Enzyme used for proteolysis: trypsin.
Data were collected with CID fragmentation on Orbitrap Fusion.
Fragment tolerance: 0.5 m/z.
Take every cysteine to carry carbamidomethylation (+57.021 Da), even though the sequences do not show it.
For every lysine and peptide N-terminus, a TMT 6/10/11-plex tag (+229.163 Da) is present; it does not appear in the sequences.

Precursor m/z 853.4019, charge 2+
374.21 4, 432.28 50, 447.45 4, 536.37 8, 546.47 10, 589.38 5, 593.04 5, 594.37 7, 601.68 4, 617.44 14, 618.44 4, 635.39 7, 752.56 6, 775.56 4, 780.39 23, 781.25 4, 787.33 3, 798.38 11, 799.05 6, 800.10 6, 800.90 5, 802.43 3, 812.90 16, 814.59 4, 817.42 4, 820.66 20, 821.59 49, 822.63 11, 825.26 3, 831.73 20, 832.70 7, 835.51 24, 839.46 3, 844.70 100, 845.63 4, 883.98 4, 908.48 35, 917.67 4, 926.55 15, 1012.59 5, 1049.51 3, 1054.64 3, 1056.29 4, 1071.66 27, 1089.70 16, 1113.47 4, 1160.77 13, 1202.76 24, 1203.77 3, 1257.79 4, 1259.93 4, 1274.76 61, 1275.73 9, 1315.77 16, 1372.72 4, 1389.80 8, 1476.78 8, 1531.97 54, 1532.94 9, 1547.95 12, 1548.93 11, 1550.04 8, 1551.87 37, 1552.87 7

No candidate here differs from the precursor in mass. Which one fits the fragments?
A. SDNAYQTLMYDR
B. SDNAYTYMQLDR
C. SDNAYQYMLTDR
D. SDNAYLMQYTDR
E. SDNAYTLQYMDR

C, namely SDNAYQYMLTDR. Counting the matched b and y ions gives 12 for A, 11 for B, 16 for C, 12 for D and 11 for E.

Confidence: 99%
Peak identities: 374.21 y3-NH3; 432.28 b2; 536.37 y8-H2O++; 546.47 b3; 589.38 a4; 617.44 b4; 635.39 y5; 752.56 a5; 780.39 b5; 781.25 b5 isotope; 798.38 y6; 844.70 prec-H2O++; 908.48 b6; 926.55 y7; 1054.64 b7-NH3; 1071.66 b7; 1089.70 y8; 1160.77 y9; 1202.76 b8; 1203.77 b8 isotope; 1257.79 y10-NH3; 1274.76 y10; 1275.73 y10 isotope; 1315.77 b9; 1372.72 y11-NH3; 1389.80 y11; 1531.97 b11; 1532.94 b11 isotope